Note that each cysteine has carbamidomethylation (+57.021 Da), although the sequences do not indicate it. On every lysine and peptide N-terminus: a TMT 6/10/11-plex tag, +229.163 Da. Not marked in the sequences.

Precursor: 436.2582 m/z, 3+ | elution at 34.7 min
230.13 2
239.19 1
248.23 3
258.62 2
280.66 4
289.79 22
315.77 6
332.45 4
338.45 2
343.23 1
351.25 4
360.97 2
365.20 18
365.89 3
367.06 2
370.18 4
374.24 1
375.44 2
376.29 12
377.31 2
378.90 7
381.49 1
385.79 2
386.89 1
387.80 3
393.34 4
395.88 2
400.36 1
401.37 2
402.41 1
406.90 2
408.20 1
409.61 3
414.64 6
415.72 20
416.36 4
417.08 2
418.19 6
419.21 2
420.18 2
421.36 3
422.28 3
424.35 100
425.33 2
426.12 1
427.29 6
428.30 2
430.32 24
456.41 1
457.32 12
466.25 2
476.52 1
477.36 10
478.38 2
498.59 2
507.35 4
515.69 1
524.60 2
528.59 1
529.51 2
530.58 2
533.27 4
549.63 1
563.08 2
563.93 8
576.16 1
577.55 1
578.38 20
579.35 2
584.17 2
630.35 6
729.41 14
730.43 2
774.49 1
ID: STDPVTTK, 0.99
Modifications: only the fixed ones
Elemental formula: C51[13C]8H101N11[15N]2O19
Calculated mass: 1305.7546 Da
Mass error: -1.4 ppm
Share of listed intensity explained: 46%
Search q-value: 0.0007
Source protein: Protein PRRC2C (PRRC2C, Q9Y520)
Residues: 2149-2156
Taxon: Homo sapiens
Measured neutral mass: 1305.753 Da
Stretches of unproven order: S1-T2
Fragment annotation: y1 at 376.29, y2 at 477.36, y3 at 578.38, y3^2+ at 289.79, y5^2+ at 387.80, b2 at 418.19, b3 at 533.27, b4 at 630.35, b4^2+ at 315.77, b5 at 729.41, b5^2+ at 365.20, b6^2+ at 415.72, b7^2+ at 466.25, b7-H2O^2+ at 457.32, parent-H2O^3+ at 430.32, y1 M+1 at 377.31, b2 M+1 at 419.21, y2 M+1 at 478.38, y3 M+1 at 579.35, b5 M+1 at 730.43

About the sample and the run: Sample origin: Homo sapiens. Sample details: fraction: 17. Proteolysis: trypsin. How were the spectra acquired? On Orbitrap Fusion Lumos, using CID. Fragment tolerance: 0.5 m/z.